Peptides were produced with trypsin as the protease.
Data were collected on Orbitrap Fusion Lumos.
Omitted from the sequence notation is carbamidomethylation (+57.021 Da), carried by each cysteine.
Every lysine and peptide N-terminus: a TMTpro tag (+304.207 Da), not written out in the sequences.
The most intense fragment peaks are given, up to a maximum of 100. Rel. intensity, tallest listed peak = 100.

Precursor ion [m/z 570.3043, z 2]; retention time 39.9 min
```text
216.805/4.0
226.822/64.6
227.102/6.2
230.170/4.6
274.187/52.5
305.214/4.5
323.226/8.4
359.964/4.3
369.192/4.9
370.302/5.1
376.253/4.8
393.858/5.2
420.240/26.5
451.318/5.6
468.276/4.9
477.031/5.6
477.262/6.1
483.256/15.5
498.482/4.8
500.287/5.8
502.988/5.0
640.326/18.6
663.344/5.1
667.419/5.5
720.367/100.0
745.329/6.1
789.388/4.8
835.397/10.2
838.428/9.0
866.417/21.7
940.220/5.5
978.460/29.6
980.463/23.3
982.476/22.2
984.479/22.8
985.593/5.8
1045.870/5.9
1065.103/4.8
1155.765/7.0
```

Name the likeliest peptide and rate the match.
N[+0.9840]GYPEVR
Confidence: 95%
Alternative assignments: n/a

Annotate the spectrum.
y6 720.367, y2 274.187, b1 420.240, b5 866.417, b3 640.326, y4-NH3 483.256, a5 838.428, int PE 227.102, b2 477.262, y4 500.287, y5 663.344, whole tag 305.214